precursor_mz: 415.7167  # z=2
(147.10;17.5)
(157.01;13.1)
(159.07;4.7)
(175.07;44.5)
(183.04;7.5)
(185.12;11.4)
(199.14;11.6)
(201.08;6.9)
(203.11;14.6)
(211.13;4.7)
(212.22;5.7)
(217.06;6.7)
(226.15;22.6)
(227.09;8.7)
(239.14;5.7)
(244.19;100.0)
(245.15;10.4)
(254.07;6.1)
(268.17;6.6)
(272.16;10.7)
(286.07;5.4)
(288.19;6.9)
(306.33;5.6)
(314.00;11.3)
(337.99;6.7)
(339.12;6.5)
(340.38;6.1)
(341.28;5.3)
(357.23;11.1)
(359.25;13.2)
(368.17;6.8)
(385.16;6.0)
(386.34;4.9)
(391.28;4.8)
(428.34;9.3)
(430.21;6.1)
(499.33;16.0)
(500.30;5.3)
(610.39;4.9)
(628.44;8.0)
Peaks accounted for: 147.10: y1 +K, 244.19: y2 +P, 359.25: y3 +D, 430.21: y4 +A, 201.08: b2 +EA, 226.15: y2-H2O, 499.33: y5-H2O, 183.04: b2-H2O, 286.07: a3
Interpretation: EALSADPK
Certainty: secure
Alternatives: n/a
PTMs: none
Mass error: +0.8 ppm
Bonds covered: 5 of 7
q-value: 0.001
Protein: Megakaryocyte-associated tyrosine-protein kinase (MATK, P42679)
Observed mass: 829.419 Da

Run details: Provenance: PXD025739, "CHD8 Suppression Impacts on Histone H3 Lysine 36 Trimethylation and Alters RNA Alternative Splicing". The sample derives from Homo sapiens. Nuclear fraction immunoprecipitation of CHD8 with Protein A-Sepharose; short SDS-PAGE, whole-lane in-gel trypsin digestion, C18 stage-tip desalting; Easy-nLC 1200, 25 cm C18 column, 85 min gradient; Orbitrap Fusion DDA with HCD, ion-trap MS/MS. Sample conditions: strain: iPSC-derived neural progenitor line GM8330-8; material: nuclear fraction; treatment: CHD8 immunoprecipitation (antibody NB100-60418, C-terminal); extract: co-immunoprecipitate, in-gel trypsin digest. The digestion used trypsin. Mass spectrometer Orbitrap Fusion, fragmentation HCD. The fragment scans are low resolution (about ±0.5 m/z).